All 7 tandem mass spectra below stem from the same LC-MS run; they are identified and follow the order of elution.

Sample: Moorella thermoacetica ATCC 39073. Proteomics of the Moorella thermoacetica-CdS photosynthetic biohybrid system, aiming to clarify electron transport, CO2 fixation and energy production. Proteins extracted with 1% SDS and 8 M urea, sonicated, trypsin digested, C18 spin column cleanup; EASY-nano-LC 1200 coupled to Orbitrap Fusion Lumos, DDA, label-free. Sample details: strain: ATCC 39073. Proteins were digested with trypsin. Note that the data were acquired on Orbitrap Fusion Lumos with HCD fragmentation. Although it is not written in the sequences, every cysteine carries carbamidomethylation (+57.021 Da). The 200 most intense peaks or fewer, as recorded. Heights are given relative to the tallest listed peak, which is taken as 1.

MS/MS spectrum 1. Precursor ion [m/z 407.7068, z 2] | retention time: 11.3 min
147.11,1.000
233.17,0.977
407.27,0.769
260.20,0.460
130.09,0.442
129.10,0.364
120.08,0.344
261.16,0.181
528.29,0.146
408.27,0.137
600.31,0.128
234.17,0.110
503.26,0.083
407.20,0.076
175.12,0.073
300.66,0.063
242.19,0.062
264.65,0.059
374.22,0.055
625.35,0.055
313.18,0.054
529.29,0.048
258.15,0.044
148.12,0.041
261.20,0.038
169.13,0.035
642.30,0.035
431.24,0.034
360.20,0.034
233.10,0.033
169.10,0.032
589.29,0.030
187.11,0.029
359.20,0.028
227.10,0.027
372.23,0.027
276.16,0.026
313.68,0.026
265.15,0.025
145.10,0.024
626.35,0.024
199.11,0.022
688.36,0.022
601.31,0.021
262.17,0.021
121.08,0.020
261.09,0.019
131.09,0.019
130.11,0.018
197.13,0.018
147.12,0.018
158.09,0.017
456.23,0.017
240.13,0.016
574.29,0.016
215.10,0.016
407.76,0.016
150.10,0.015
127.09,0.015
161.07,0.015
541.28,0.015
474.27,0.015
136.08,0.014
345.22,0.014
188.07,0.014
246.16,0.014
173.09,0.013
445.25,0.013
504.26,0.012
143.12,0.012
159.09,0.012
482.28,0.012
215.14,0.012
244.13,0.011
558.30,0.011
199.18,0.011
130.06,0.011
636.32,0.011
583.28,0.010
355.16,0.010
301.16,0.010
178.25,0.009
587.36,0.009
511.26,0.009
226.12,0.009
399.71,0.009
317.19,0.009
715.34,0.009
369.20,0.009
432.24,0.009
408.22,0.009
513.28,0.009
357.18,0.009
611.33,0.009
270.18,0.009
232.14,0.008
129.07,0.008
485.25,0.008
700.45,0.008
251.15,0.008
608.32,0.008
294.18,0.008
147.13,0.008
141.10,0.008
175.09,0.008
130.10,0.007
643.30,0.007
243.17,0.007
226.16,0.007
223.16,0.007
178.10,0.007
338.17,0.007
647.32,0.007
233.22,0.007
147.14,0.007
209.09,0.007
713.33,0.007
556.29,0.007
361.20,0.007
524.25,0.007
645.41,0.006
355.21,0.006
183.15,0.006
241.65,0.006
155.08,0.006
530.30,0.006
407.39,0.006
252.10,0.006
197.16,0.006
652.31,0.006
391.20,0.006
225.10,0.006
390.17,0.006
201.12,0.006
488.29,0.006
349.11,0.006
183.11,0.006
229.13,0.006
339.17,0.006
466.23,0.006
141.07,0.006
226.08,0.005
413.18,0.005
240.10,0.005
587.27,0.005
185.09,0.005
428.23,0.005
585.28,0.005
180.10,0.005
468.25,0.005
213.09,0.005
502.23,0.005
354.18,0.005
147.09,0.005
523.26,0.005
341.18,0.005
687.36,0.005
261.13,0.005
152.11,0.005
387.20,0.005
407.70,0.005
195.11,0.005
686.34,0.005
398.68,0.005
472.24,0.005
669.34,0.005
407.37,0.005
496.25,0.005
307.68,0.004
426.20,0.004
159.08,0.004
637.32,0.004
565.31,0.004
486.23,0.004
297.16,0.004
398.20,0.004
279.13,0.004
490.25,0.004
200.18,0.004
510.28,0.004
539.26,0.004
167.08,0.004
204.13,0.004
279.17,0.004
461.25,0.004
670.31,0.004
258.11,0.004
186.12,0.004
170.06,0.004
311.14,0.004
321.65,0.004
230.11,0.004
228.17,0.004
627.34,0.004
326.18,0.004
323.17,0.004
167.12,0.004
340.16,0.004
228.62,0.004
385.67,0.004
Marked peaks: y1-NH3+ 158.09 | y1+ 175.12 | a2+ 187.11 | b2+ 215.10 | y2-NH3+ 229.13 | y2+ 246.16 | y5++ 300.66 | y5++ isotope 301.16 | y3+ 374.22 | y4-H2O+ 485.25 | y4-NH3+ 486.23 | y4+ 503.26 | y4+ isotope 504.26 | y5-NH3+ 583.28 | y5+ 600.31 | y5+ isotope 601.31 | y6+ 715.34
Hits: {"VDPEQAR": "probable"}
Calculated mass: 813.3981 Da
Mass error: +1.2 ppm
Backbone bonds with an ion: 6 of 6
Order not shown by the fragments: none

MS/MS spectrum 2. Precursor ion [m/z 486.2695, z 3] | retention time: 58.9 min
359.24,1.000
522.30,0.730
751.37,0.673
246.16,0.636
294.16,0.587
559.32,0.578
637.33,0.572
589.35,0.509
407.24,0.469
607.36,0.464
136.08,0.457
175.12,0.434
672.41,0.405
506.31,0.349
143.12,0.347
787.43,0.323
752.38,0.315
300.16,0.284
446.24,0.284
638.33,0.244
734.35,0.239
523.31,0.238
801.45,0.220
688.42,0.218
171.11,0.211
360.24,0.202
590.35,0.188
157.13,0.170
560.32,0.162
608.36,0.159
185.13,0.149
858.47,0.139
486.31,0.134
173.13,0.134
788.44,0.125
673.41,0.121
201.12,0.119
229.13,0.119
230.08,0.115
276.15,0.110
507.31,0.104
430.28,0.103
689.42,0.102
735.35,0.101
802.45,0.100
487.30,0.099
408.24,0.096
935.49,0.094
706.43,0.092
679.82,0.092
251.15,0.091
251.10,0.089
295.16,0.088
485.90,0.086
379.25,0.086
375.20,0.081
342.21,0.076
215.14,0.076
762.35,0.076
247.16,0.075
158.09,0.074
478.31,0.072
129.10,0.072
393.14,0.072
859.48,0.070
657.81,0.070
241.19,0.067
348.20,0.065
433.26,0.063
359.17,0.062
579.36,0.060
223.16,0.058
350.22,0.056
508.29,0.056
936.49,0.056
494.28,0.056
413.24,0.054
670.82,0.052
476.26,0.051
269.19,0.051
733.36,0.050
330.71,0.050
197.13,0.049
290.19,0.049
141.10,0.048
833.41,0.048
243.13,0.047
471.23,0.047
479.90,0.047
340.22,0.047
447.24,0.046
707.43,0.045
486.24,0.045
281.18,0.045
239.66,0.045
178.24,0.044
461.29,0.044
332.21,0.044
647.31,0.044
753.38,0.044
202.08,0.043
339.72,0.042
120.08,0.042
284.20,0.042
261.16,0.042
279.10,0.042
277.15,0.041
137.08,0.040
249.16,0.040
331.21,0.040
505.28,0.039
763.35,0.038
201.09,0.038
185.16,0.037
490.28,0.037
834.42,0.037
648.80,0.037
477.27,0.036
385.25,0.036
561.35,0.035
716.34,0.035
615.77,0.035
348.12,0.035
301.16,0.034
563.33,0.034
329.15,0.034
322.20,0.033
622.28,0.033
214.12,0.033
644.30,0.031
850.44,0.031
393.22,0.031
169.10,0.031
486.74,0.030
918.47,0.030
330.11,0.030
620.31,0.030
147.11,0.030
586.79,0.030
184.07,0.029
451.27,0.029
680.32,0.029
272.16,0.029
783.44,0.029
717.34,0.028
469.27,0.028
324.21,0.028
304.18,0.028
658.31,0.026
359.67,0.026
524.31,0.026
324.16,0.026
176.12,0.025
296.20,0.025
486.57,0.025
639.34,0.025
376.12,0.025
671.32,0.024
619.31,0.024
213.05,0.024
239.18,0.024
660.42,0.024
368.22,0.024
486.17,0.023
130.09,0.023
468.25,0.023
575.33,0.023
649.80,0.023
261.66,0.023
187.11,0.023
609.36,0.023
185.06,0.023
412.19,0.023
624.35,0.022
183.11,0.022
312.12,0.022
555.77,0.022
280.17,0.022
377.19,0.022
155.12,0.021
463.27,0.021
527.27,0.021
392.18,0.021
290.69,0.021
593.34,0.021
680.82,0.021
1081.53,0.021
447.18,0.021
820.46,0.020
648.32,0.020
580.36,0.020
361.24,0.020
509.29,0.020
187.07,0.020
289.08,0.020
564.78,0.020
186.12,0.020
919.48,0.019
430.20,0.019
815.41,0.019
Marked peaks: a2+ 129.10 | immonium Y 136.08 | immonium Y isotope 137.08 | internal LA-CO 157.13 | y1-NH3+ 158.09 | internal VT-CO 173.13 | y1+ 175.12 | y1+ isotope 176.12 | internal VT-H2O 183.11 | internal LA 185.13 | internal VN-CO 186.12 | internal VT 201.12 | internal ND-CO 202.08 | internal VN 214.12 | internal HI-CO 223.16 | y2-NH3+ 229.13 | internal ND 230.08 | y2+ 246.16 | y2+ isotope 247.16 | internal YL-CO 249.16 | internal DY-CO 251.10 | internal HI 251.15 | y4++ 261.66 | b3-H2O+ 276.15 | internal YL 277.15 | internal DY 279.10 | b3+ 294.16 | b6++ 304.18 | internal VND 329.15 | y3-NH3+ 342.21 | internal VHI 350.22 | y3+ 359.24 | y3+ isotope 360.24 | y3+ 2nd isotope 361.24 | a4+ 379.25 | internal DYL 392.18 | internal NDY 393.14 | b4+ 407.24 | b4+ isotope 408.24 | internal HIVT 451.27 | b9++ 468.25 | a5+ 478.31 | y4-NH3+ 505.28 | b5+ 506.31 | b5+ isotope 507.31 | y4+ 522.30 | y4+ isotope 523.31 | y4+ 2nd isotope 524.31 | a6+ 579.36 | a6+ isotope 580.36 | b6-H2O+ 589.35 | b6-H2O+ isotope 590.35 | b6+ 607.36 | b6+ isotope 608.36 | b6+ 2nd isotope 609.36 | y5-NH3+ 620.31 | y5+ 637.33 | y5+ isotope 638.33 | y5+ 2nd isotope 639.34 | b7-H2O+ 688.42 | b7-H2O+ isotope 689.42 | b7+ 706.43 | b7+ isotope 707.43 | y6-H2O+ 733.36 | y6-NH3+ 734.35 | y6-NH3+ isotope 735.35 | y6+ 751.37 | y6+ isotope 752.38 | y6+ 2nd isotope 753.38 | b8+ 820.46 | y7-NH3+ 833.41 | y7+ 850.44 | b9-NH3+ 918.47 | b9-NH3+ isotope 919.48 | b9+ 935.49 | b9+ isotope 936.49 | b10-NH3+ 1081.53
Hits: {"GVHIVTVNDYLAR": "secure"}
Calculated mass: 1455.7834 Da
Mass error: +2.2 ppm
Backbone bonds with an ion: 10 of 12
Order not shown by the fragments: G1-H3

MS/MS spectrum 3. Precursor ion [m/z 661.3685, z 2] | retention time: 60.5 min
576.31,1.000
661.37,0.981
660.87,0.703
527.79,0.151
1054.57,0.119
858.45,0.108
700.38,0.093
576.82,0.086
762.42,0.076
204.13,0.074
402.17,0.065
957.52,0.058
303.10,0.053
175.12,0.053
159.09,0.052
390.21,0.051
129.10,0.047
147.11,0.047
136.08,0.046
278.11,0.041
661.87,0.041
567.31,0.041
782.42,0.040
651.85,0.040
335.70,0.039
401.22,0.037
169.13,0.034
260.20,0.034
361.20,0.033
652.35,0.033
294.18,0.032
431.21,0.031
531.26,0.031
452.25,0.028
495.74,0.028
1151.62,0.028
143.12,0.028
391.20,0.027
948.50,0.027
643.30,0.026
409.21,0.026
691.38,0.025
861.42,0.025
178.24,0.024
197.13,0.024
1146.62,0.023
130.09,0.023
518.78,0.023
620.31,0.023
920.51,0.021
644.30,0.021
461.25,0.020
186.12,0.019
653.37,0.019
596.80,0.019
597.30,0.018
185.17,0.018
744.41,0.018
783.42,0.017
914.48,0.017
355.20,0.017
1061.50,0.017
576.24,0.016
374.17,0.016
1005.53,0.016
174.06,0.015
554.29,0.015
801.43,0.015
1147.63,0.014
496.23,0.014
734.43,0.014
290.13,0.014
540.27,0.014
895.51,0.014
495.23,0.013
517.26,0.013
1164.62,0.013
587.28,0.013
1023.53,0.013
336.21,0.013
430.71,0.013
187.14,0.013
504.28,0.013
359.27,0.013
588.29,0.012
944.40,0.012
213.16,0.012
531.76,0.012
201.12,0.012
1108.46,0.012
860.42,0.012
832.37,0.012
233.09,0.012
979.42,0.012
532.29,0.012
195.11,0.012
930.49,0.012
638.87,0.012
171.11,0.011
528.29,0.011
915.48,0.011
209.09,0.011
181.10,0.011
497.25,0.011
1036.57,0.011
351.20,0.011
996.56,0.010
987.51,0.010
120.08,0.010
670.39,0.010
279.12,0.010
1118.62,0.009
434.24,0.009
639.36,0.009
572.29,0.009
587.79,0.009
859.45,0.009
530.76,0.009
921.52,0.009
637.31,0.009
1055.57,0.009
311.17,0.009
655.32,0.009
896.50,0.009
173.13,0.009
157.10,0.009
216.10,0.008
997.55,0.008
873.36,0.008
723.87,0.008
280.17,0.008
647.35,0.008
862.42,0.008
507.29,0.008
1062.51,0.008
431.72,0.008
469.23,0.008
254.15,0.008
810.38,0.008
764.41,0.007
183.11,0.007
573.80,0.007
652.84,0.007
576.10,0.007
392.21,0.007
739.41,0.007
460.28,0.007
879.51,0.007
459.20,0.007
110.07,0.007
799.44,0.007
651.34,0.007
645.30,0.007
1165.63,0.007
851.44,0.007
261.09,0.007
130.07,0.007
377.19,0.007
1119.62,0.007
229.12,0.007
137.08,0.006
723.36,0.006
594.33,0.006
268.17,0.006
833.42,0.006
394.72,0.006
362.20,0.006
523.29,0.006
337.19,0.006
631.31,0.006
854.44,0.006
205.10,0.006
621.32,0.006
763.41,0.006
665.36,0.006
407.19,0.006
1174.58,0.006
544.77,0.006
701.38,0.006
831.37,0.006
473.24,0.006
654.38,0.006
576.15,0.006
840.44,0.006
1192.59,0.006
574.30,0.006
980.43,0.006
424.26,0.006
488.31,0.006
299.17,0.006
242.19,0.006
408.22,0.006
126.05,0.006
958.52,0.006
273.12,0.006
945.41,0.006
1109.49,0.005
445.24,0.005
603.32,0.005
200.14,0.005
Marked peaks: y1-H2O+ 129.10 | y1-NH3+ 130.09 | a2+ 143.12 | y1+ 147.11 | internal VG 157.10 | immonium W 159.09 | internal PV-CO 169.13 | b2+ 171.11 | y2-H2O+ 186.12 | internal PP 195.11 | internal PV 197.13 | y2+ 204.13 | internal PVG 254.15 | b3+ 268.17 | internal PPV 294.18 | internal PAAA 311.17 | internal PPVG 351.20 | internal PVGT 355.20 | y3+ 390.21 | y8++ 401.22 | internal PPVGT 452.25 | y4+ 461.25 | y11-H2O++ 518.78 | internal PVGTPA 523.29 | y11++ 527.79 | y11++ isotope 528.29 | y5+ 532.29 | y12-H2O++ 567.31 | y12++ 576.31 | y12++ isotope 576.82 | y6+ 603.32 | parent++ 661.37 | parent++ isotope 661.87 | y7+ 700.38 | y7+ isotope 701.38 | y8+ 801.43 | y9-H2O+ 840.44 | y9+ 858.45 | y9+ isotope 859.45 | y10+ 957.52 | y10+ isotope 958.52 | y11+ 1054.57 | y11+ isotope 1055.57 | y12+ 1151.62
Hits: {"GIPPVGTPAAAWGK": "secure"}
Calculated mass: 1320.7190 Da
Mass error: +2.6 ppm
Backbone bonds with an ion: 12 of 13
Order not shown by the fragments: G1-I2

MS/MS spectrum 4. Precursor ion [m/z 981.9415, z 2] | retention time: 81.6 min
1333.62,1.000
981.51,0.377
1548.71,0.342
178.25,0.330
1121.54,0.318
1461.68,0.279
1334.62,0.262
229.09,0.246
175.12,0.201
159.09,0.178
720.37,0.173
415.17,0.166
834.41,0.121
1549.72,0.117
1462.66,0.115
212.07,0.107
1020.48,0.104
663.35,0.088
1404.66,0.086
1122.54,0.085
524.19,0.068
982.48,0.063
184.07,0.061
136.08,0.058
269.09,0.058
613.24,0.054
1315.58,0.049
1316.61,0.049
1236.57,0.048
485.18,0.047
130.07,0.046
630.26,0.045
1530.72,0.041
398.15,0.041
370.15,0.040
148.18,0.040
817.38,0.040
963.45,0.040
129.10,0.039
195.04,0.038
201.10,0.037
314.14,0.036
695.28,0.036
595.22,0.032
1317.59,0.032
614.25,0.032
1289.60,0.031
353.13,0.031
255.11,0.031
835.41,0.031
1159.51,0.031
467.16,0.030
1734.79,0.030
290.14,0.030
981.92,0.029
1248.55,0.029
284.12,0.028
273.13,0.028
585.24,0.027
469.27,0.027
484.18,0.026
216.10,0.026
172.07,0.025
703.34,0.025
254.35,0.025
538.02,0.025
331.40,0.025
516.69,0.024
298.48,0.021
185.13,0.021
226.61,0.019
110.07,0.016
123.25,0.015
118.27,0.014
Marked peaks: immonium Y 136.08 | immonium W 159.09 | internal NG 172.07 | y1+ 175.12 | a2+ 201.10 | b2-NH3+ 212.07 | internal SGA 216.10 | b2+ 229.09 | internal APD 284.12 | y2+ 290.14 | internal PDT 314.14 | b3-NH3+ 398.15 | b3+ 415.17 | b4-NH3+ 485.18 | b6-NH3+ 613.24 | b6+ 630.26 | y5+ 663.35 | y6-NH3+ 703.34 | y6+ 720.37 | y7-NH3+ 817.38 | y7+ 834.41 | y8+ 1020.48 | y9+ 1121.54 | y9+ isotope 1122.54 | y10+ 1236.57 | y11+ 1333.62 | y11+ isotope 1334.62 | y12+ 1404.66 | y13+ 1461.68 | y14+ 1548.71 | y14+ isotope 1549.72 | y15+ 1734.79
Hits: {"NNWSGAPDTWNGPYLDR": "secure"}
Calculated mass: 1961.8656 Da
Mass error: +1.4 ppm
Backbone bonds with an ion: 13 of 16
Order not shown by the fragments: P13-L15

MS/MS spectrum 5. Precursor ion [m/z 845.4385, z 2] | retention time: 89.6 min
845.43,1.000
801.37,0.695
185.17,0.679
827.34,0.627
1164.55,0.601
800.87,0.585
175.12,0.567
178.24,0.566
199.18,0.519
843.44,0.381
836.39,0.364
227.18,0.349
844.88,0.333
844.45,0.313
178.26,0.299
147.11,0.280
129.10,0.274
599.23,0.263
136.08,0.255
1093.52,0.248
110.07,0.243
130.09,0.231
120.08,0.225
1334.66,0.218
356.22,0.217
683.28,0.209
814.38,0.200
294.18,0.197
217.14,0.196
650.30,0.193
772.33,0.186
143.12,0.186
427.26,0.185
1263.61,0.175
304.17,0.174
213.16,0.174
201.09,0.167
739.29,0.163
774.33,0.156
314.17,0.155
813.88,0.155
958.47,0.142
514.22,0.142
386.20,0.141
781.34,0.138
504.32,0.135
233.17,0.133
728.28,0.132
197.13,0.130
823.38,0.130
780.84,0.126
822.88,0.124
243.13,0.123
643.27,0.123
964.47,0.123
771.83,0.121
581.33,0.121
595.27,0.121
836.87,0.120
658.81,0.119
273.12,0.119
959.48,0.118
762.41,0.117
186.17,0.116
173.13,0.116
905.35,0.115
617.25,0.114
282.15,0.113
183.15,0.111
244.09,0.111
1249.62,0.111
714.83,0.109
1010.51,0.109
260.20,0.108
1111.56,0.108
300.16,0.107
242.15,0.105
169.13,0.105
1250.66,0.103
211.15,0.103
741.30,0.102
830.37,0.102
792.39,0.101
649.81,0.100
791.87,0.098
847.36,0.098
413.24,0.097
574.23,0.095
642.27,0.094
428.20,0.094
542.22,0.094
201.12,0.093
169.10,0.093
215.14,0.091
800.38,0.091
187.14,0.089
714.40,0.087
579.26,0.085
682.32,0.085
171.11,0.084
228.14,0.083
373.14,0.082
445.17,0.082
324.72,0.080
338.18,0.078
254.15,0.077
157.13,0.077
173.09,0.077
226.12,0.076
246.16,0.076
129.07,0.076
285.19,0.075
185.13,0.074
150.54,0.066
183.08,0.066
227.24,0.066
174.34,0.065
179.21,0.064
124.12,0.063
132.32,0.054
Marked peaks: y1-H2O+ 129.10 | y1-NH3+ 130.09 | y1+ 147.11 | a2+ 199.18 | b2+ 227.18 | y2+ 260.20 | b3+ 356.22 | b4+ 427.26 | y4+ 504.32 | y6+ 762.41 | parent++ 845.43 | y8+ 964.47 | y9+ 1093.52 | y10+ 1164.55 | y11+ 1263.61 | y12+ 1334.66
Hits: {"LLEAVAESDEELMIK": "secure"}
Calculated mass: 1688.8543 Da
Mass error: +4.8 ppm
Backbone bonds with an ion: 10 of 14
Order not shown by the fragments: S8-D9, L12-M13

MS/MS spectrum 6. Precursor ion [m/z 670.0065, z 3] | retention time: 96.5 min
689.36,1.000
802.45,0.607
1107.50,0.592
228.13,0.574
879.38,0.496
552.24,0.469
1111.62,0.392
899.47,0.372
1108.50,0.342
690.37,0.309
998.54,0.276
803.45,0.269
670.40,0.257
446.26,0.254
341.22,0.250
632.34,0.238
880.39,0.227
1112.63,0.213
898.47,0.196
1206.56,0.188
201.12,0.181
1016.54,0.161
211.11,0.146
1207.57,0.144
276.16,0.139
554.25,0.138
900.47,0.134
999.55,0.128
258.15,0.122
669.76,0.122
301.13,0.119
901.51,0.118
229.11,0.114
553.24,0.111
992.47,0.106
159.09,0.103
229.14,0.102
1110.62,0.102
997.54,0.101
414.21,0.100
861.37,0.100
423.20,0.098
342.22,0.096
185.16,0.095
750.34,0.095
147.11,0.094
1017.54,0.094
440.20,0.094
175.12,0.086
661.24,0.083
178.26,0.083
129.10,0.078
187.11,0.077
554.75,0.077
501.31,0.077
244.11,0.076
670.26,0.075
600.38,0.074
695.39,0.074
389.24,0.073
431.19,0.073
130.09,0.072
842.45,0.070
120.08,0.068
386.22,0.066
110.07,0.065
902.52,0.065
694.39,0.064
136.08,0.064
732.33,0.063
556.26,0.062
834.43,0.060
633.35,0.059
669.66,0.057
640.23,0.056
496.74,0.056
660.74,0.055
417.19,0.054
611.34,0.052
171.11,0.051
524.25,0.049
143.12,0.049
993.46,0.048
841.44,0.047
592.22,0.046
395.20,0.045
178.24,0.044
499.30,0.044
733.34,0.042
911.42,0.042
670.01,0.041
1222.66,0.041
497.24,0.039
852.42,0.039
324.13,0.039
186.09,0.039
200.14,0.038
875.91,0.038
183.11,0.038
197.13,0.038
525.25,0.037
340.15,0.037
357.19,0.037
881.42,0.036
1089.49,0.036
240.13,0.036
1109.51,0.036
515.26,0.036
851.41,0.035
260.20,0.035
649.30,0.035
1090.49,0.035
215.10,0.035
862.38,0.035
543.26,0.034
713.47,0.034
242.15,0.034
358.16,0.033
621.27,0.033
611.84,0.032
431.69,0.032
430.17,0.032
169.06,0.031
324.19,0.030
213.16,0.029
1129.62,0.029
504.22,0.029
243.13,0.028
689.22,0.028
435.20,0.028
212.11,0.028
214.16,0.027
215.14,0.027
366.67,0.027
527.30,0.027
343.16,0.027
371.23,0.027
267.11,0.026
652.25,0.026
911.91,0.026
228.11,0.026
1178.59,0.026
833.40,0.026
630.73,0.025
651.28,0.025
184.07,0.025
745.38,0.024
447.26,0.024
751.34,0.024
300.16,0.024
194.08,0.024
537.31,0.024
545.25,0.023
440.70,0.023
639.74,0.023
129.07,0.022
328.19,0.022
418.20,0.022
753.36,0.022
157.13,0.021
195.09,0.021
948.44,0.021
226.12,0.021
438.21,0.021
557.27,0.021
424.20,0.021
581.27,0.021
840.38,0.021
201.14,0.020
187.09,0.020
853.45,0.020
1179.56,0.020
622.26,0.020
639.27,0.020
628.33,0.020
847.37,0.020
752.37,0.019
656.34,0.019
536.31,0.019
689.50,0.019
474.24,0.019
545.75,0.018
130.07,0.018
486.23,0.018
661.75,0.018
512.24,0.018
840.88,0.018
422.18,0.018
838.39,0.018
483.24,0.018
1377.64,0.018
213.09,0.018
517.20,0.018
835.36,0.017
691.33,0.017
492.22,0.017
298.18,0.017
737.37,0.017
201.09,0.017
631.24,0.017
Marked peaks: immonium H 110.07 | y1-H2O+ 129.10 | y1-NH3+ 130.09 | internal LG-CO 143.12 | y1+ 147.11 | immonium W 159.09 | internal LG 171.11 | internal VI-CO 185.16 | internal DV-CO 187.11 | internal GH 195.09 | a2+ 201.12 | b2-H2O+ 211.11 | b2-H2O+ isotope 212.11 | internal VI 213.16 | internal DV 215.10 | internal EL-CO 215.14 | b2+ 229.11 | internal EL 243.13 | internal GW 244.11 | a3+ 258.15 | internal HE 267.11 | y2+ 276.16 | internal GIE 300.16 | internal GWG 301.13 | internal GHE 324.13 | internal LDV 328.19 | internal ELD-H2O 340.15 | internal ELD 358.16 | b7-H2O++ 366.67 | y3-H2O+ 371.23 | y3+ 389.24 | a4+ 395.20 | internal IGWG 414.21 | b4+ 423.20 | b4+ isotope 424.20 | b8-H2O++ 431.19 | b8-H2O++ isotope 431.69 | b8++ 440.20 | b8++ isotope 440.70 | y4+ 446.26 | y4+ isotope 447.26 | b9++ 496.74 | b9++ isotope 497.24 | a5+ 524.25 | b10-H2O++ 545.25 | b10-H2O++ isotope 545.75 | b5+ 552.24 | b5+ isotope 553.24 | b10++ 554.25 | b10++ isotope 554.75 | internal PTELD 556.26 | internal PTELD isotope 557.27 | y5+ 632.34 | y5+ isotope 633.35 | b6+ 649.30 | y6+ 689.36 | y6+ isotope 690.37 | b7-H2O+ 732.33 | b7-H2O+ isotope 733.34 | b7+ 750.34 | y7+ 802.45 | y7+ isotope 803.45 | b8-H2O+ 861.37 | b8-H2O+ isotope 862.38 | b8+ 879.38 | b8+ isotope 880.39 | y8+ 901.51 | y8+ isotope 902.52 | b9+ 992.47 | y9-H2O+ 998.54 | y9-H2O+ isotope 999.55 | y9+ 1016.54 | y9+ isotope 1017.54 | b10-H2O+ 1089.49 | b10-H2O+ isotope 1090.49 | b10+ 1107.50 | b10+ isotope 1108.50 | y10-H2O+ 1111.62 | y10-H2O+ isotope 1112.63 | y10+ 1129.62 | b11+ 1206.56 | b11+ isotope 1207.57
Hits: {"DLGHEPTELDVIGWGIEK": "secure"}
Calculated mass: 2006.9949 Da
Mass error: +1.4 ppm
Backbone bonds with an ion: 15 of 17
Order not shown by the fragments: D1-L2, G3-H4
Another precursor seems to contribute: VQLVGFGTFEIK (2+), giving b2+ 228.13 | y2+ 260.20 | b3+ 341.22 | y4+ 536.31 | y7+ 841.44 | y8+ 898.47 | y9+ 997.54 | y10+ 1110.62

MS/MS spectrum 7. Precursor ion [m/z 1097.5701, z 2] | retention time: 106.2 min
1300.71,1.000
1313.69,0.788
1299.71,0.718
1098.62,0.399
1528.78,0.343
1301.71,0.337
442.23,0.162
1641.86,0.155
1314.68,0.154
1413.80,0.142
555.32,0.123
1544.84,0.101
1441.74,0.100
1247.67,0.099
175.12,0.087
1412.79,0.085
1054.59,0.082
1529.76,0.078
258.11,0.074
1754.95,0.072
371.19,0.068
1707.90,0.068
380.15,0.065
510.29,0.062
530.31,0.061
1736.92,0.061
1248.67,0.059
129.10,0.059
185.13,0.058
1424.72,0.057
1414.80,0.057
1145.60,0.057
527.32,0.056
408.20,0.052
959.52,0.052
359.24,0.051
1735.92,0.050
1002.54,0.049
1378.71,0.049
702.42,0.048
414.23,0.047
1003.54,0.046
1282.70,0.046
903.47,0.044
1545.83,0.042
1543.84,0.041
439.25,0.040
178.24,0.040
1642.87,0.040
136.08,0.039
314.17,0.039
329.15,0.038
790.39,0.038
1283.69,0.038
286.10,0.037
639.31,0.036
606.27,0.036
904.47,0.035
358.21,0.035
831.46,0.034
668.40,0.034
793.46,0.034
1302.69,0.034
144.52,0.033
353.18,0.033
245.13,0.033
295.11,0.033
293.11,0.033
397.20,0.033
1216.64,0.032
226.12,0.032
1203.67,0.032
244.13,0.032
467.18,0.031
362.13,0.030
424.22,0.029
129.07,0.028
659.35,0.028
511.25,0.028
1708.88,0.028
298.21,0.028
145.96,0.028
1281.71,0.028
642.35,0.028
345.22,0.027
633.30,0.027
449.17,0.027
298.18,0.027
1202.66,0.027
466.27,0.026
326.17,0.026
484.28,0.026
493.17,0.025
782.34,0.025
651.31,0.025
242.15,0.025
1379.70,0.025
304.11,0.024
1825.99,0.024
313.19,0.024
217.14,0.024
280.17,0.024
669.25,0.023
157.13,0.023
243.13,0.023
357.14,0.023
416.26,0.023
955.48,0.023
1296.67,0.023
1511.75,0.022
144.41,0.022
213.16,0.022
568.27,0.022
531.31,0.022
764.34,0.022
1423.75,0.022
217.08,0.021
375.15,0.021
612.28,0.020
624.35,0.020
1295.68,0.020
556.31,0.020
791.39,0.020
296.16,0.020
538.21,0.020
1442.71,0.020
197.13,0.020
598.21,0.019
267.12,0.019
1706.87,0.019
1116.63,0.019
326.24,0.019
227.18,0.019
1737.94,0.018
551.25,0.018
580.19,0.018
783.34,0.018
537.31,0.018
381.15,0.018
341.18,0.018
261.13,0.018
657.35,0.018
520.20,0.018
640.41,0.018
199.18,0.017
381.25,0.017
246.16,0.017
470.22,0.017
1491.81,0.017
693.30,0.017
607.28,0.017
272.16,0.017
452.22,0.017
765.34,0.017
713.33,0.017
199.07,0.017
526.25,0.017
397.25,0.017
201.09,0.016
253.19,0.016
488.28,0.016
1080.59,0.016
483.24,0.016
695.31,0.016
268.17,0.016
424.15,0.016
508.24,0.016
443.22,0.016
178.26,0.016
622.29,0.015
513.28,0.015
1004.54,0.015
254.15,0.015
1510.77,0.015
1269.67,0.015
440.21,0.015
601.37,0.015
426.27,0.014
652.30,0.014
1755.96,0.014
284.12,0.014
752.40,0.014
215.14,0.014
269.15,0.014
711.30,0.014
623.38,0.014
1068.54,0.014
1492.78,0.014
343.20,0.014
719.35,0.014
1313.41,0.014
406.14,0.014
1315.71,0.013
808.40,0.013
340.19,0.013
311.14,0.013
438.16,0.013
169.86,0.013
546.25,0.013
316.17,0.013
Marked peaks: immonium Y 136.08 | a2+ 157.13 | y1+ 175.12 | b2+ 185.13 | internal AGL 242.15 | b3-H2O+ 254.15 | b3+ 272.16 | internal IPS-H2O 280.17 | internal SSE-H2O 286.10 | internal IPS 298.18 | internal SSE 304.11 | b4-H2O+ 341.18 | y3+ 345.22 | internal SEY-H2O 362.13 | internal ASSE 375.15 | internal SEY 380.15 | internal SEY isotope 381.15 | internal EYM-H2O 406.14 | internal YMI 408.20 | y4+ 416.26 | internal EYM 424.15 | internal SSEY 467.18 | b5-H2O+ 470.22 | y5-NH3+ 513.28 | y5+ 530.31 | y5+ isotope 531.31 | y6+ 659.35 | b7-H2O+ 764.34 | b7-H2O+ isotope 765.34 | b7+ 782.34 | b7+ isotope 783.34 | y7+ 790.39 | y7+ isotope 791.39 | y8+ 903.47 | y8+ isotope 904.47 | y9+ 1002.54 | y9+ isotope 1003.54 | y9+ 2nd isotope 1004.54 | y11+ 1202.66 | y11+ isotope 1203.67 | y12-H2O+ 1281.71 | y12+ 1299.71 | y12+ isotope 1300.71 | y12+ 2nd isotope 1301.71 | y13+ 1412.79 | y13+ isotope 1413.80 | y13+ 2nd isotope 1414.80 | y14+ 1543.84
Hits: {"LASSEYMIPSIVLMENAGLR": "secure"}
Calculated mass: 2193.1174 Da
Mass error: +3.8 ppm
Backbone bonds with an ion: 14 of 19
Order not shown by the fragments: L1-A2, S4-Y6, S10-I11, G18-L19